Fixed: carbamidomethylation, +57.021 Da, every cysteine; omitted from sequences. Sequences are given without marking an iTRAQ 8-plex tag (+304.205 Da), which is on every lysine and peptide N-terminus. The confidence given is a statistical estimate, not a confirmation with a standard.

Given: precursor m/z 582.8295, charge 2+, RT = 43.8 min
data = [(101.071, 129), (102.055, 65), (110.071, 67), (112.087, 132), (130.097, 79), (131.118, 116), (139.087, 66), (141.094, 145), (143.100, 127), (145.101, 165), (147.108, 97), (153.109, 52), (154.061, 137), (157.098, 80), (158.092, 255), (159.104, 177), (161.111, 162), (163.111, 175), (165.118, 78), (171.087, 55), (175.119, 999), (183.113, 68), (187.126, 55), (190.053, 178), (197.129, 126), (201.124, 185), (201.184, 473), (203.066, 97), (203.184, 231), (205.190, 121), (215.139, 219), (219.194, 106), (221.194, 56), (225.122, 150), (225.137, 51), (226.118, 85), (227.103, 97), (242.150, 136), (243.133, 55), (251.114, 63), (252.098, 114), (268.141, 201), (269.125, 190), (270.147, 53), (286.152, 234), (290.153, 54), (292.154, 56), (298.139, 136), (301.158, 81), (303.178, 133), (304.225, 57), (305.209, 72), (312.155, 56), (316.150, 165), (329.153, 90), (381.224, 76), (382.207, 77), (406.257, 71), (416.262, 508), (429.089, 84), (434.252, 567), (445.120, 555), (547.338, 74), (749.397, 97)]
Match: ELSDLQR (prob. 0.50); or EISDIQR (prob. 0.50)
Neutral mass: 1163.644 Da
Labelled peaks, taking the likeliest candidate:
mz,ion
101.07,Imm-Q
102.06,Imm-E
112.09,Imm-R-NH3
158.09,y1-NH3
175.12,y1
286.15,y2-NH3
298.14,int LSD-H2O
303.18,y2
305.21,tag ion
316.15,int LSD
406.26,a1
416.26,y3
434.25,b1
547.34,b2
749.40,b4

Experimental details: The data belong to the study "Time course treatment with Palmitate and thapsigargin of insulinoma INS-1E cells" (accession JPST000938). Species of origin: Rattus rattus. Rat INS-1E insulinoma cells were treated with palmitate or thapsigargin over a time course (0, 4, 16, 24 h) in biological duplicate, each set labelled with iTRAQ 8-plex. The study maps the beta-cell proteome response to lipotoxicity and ER stress. Sample conditions: material: INS-1E insulinoma cells; strain: INS-1E. For digestion, trypsin was used. Precursors were fragmented using HCD; instrument: LTQ Orbitrap Velos.